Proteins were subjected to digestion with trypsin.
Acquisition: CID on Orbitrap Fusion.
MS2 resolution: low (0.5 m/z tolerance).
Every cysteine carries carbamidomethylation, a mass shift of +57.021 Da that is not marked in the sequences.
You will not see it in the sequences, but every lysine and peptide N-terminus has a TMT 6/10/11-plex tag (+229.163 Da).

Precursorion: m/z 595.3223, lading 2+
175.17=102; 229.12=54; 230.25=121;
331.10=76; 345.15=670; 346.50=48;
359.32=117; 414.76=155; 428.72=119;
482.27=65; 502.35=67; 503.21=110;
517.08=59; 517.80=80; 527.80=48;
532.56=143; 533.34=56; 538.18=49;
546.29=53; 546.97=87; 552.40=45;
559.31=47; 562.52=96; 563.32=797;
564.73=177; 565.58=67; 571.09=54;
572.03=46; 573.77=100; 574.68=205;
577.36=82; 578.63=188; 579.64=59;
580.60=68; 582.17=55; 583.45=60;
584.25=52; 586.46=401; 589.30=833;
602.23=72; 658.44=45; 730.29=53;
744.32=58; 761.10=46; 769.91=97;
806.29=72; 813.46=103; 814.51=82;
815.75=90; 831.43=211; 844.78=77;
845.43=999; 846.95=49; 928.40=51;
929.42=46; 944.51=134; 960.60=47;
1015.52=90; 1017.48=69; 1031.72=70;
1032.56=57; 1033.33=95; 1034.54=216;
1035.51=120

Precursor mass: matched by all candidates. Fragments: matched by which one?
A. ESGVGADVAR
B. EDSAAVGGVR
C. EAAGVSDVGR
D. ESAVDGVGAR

Selected: A, ESGVGADVAR. Matched ions (b and y): 11 for A, 5 for B, 8 for C and 9 for D.

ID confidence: near certain
Matched peaks: 175.17 is y1; 229.12 is y2-NH3; 345.15 is y3; 359.32 is b1; 503.21 is b3; 586.46 is p-H2O++; 602.23 is b4; 730.29 is b6; 744.32 is y8; 813.46 is y9-H2O; 831.43 is y9; 845.43 is b7; 944.51 is b8; 1015.52 is b9